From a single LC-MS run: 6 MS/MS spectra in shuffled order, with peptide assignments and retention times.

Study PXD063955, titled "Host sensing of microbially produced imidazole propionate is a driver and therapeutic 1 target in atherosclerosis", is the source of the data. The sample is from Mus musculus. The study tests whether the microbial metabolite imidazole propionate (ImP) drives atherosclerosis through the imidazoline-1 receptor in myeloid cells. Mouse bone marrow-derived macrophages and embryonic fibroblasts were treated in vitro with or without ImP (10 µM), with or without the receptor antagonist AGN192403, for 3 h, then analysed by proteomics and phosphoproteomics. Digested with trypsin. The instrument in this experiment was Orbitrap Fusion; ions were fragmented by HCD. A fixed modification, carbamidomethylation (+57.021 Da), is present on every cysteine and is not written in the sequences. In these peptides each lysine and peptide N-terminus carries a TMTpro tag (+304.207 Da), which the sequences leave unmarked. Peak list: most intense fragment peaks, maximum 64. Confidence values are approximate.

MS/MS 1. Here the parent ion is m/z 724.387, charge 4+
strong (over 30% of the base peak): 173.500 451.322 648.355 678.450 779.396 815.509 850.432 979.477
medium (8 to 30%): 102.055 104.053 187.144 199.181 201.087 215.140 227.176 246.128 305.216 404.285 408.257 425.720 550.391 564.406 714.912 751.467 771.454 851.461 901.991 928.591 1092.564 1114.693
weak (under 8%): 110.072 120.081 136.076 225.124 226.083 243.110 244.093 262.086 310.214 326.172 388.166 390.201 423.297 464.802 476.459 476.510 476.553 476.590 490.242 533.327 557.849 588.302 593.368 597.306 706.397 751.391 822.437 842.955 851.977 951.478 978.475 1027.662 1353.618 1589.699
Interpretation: VEDMAELTCLNEASVLHNLK (99%)
Fragment annotation: E immonium 102.055, M immonium 104.053, H immonium 110.072, LT-28 internal 187.144, AE internal 201.087, LT internal 215.140, NE-18 internal 226.083, NE internal 244.093, TC internal 262.086, tag ion 305.216, CLN internal 388.166, b1 404.285, y4^2 408.257, y1 451.322, y5^2 464.802, b2 533.327, y7^2 557.849, y2 564.406, y8^2 593.368, b3 648.355, y3 678.450, y10-17^2 706.397, y10^2 714.912, y11^2 771.454, b4 779.396, y4 815.509, a5 822.437, y12-17^2 842.955, b5 850.432, y13^2 901.991, y5 928.591, a6 951.478, b6 979.477, y6 1027.662, b7 1092.564, y7 1114.693
Recorded at 265.4 min

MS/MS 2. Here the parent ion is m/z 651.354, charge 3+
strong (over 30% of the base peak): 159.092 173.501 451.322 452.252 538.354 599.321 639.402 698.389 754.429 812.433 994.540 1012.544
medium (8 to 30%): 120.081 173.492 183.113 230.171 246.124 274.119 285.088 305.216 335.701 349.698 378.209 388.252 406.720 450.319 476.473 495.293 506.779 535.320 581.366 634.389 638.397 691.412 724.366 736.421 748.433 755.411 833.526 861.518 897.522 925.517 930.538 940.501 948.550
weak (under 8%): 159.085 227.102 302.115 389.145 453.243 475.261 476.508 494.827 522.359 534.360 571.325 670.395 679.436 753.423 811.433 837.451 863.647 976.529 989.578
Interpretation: M(+15.99)FVGGLSWDTSK (99%)
Fragment annotation: F immonium 120.081, W immonium 159.092, SW-28 internal 246.124, SW internal 274.119, WD internal 302.115, tag ion 305.216, SWD internal 389.145, y1 451.322, b1 452.252, b2-64 535.320, y2 538.354, a2 571.325, b2 599.321, b3-64 634.389, y3 639.402, a3 670.395, b4-64 691.412, b3 698.389, y4-18 736.421, b5-64 748.433, y4 754.429, b4 755.411, b5 812.433, b6-64 861.518, a6 897.522, b6 925.517, y5 940.501, b7-64 948.550, p^2 976.529, b7-18 994.540, b7 1012.544
Recorded at 191.9 min

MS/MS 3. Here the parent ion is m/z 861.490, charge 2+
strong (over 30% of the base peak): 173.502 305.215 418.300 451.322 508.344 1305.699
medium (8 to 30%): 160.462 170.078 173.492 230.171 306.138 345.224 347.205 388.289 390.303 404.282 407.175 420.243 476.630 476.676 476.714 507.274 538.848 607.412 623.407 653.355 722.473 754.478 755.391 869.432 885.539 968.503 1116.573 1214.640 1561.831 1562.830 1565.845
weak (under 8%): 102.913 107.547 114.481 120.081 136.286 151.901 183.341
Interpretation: DSTFNVFVGK (99%)
Fragment annotation: F immonium 120.081, tag ion 305.215, b1 420.243, y1 451.322, b2 507.274, y2 508.344, y3 607.412, y4 754.478, b4 755.391, b5 869.432, b6 968.503, b8 1214.640
Recorded at 185.2 min

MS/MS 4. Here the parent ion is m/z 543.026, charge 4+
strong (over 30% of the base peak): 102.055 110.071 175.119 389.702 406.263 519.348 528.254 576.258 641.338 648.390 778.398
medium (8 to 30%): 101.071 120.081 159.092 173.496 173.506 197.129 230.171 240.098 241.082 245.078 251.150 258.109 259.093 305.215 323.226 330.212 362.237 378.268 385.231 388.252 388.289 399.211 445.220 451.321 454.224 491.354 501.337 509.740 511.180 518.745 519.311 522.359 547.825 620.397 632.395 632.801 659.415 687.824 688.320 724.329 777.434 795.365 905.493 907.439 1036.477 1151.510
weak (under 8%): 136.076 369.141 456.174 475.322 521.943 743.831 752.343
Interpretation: TIEEQLDEEHLESHR (99%)
Fragment annotation: Q immonium 101.071, E immonium 102.055, H immonium 110.071, y1 175.119, EQ-18 internal 240.098, EE-18 internal 241.082, DE internal 245.078, HL internal 251.150, EQ internal 258.109, EE internal 259.093, tag ion 305.215, a1 378.268, y6^2 389.702, y3 399.211, b1 406.263, y7-18^2 445.220, y7^2 454.224, a2 491.354, b2-18 501.337, y8-18^2 509.740, DEEH internal 511.180, y8^2 518.745, b2 519.348, y4 528.254, y9^2 576.258, a3 620.397, y10^2 632.801, y5 641.338, b3 648.390, y11-18^2 687.824, y11-17^2 688.320, y12-18^2 752.343, b4 777.434, y6 778.398, b5 905.493, y7 907.439, y8 1036.477, y9 1151.510
Recorded at 63.1 min

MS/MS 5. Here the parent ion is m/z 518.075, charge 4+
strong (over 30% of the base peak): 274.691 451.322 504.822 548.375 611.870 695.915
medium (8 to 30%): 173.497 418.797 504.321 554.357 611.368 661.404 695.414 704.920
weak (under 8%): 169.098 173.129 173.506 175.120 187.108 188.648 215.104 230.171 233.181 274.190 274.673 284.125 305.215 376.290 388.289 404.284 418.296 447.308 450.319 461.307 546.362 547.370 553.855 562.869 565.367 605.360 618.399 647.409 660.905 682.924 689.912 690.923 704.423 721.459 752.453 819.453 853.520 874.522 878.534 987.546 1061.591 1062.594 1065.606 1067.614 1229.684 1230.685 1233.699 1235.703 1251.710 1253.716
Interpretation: VKGDVDVSLPK (95%)
Fragment annotation: VS-18 internal 169.098, VS internal 187.108, DV internal 215.104, y2^2 274.691, tag ion 305.215, a1 376.290, b1 404.284, b2^2 418.797, b3^2 447.308, y1 451.322, b4^2 504.822, y2 548.375, b5^2 554.357, KGD internal 605.360, b6^2 611.870, b7^2 661.404, b8-18^2 695.915, b8^2 704.920, b9-18^2 752.453, y9 1233.699
Recorded at 122.7 min

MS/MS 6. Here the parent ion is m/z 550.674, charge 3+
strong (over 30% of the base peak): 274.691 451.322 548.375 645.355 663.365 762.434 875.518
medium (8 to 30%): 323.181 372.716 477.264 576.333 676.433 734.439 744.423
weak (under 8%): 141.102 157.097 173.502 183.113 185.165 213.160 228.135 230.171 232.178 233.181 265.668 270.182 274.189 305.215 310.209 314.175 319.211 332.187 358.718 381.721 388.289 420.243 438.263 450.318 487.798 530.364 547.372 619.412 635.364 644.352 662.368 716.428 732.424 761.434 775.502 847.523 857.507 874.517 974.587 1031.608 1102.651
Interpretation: DGVSVLVGAPK (99%)
Fragment annotation: GV internal 157.097, VL-28 internal 185.165, VL internal 213.160, VGA internal 228.135, LVG internal 270.182, y2^2 274.691, tag ion 305.215, y3^2 310.209, b1 420.243, y1 451.322, b2 477.264, y2-18 530.364, y2 548.375, b3 576.333, y3 619.412, b4-18 645.355, b4 663.365, y4 676.433, a5 734.439, b5-18 744.423, b5 762.434, y5 775.502, a6 847.523, b6-18 857.507, b6 875.518, b7 974.587, b8 1031.608, b9 1102.651
Recorded at 144.9 min